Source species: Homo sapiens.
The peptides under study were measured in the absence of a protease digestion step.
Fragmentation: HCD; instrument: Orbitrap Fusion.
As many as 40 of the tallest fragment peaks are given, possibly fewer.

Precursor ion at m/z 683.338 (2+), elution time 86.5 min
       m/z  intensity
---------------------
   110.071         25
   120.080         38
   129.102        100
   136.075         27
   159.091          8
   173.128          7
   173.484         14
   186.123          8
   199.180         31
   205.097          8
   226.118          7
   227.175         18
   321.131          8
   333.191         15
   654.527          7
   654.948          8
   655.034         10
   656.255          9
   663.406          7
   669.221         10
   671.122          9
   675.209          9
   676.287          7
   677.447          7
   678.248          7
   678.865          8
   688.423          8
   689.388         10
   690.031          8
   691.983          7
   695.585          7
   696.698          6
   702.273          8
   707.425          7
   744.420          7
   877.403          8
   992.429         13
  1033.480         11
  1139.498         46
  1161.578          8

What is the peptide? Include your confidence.
ILFDSDDNIKW - 99%

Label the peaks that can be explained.
* 120.080 = imm. F
* 159.091 = imm. W
* 199.180 = a2
* 205.097 = y1
* 227.175 = b2
* 333.191 = y2
* 877.403 = y7
* 992.429 = y8
* 1033.480 = b9
* 1139.498 = y9
* 1161.578 = b10

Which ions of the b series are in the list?
b2, b9 and b10.